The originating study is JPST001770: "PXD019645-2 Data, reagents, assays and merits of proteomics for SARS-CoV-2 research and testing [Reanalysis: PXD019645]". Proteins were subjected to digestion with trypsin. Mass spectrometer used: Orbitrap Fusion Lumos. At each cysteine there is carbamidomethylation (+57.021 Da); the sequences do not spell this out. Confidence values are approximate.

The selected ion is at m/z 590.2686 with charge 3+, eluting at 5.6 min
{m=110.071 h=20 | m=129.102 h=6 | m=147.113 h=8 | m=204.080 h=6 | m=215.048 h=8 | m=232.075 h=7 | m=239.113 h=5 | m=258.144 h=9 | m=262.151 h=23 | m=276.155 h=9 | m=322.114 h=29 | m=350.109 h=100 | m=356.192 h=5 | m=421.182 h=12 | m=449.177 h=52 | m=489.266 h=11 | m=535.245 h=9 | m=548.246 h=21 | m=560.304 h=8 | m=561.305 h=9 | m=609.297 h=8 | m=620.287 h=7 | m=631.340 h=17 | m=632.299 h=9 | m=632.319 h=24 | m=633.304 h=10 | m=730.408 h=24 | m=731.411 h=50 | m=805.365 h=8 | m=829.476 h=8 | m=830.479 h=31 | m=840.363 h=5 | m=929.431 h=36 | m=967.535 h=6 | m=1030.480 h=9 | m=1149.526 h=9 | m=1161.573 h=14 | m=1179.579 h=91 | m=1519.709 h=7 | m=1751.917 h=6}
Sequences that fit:
1) ACDGVVHTPAEPTGDSR, high, 90%
Modifications: only the fixed ones
Precursor error: -0.4 ppm
Matched intensity: 19%
Measured neutral mass: 1767.784 Da
Labelled peaks: {"929.431": "y9", "262.151": "y2", "110.071": "immonium H", "1149.526": "y11-H2O", "632.299": "y6", "1030.480": "y10", "535.245": "y5", "1519.709": "y15-H2O", "232.075": "b2", "204.080": "a2", "840.363": "b8"}